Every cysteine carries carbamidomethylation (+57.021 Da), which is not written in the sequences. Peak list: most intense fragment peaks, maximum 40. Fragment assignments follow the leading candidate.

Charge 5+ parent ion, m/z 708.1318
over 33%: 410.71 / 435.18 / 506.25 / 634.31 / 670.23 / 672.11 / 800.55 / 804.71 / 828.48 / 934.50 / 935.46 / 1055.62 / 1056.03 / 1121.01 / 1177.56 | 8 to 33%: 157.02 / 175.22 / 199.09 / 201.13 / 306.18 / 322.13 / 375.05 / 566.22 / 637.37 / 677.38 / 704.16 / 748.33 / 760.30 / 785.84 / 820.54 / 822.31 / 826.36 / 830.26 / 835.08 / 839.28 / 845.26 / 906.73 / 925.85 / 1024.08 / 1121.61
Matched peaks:
mz,ion
175.22,y1
306.18,y2
435.18,y3
506.25,y4
634.31,y5
820.54,y7
410.71,y7 2+
935.46,y8
1177.56,y10
934.50,y15 2+
1055.62,y17 2+
704.16,y17 3+
1121.01,y18 2+
828.48,y20 3+
322.13,b3
566.22,b5
637.37,b6
906.73,b22 3+
748.33,b7-H2O
826.36,b14-H2O 2+
157.02,y1-H2O or a2
Candidate peptides: {"LAHEDAECEKLMELYERLEELDADKAEMR": 0.99}
Mods: only the fixed ones; Calculated monoisotopic mass: 3535.6269 Da; Matched intensity: 55%; Neutral mass: 3535.623 Da

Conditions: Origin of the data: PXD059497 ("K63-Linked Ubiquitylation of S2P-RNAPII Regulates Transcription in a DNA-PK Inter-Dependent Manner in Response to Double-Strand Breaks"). Species sampled: Homo sapiens. Conditions of this sample: strain: U2OS; material: cell lysate immunoprecipitate; treatment: neocarzinostatin; time: 2 h; antibody: S2P-RNAPII; extract: immunoprecipitation, on-bead digestion. The proteins had been digested by trypsin. Recorded with HCD fragmentation (instrument: Orbitrap Fusion Lumos). Fragments were measured at unit resolution, so match them within 0.5 m/z.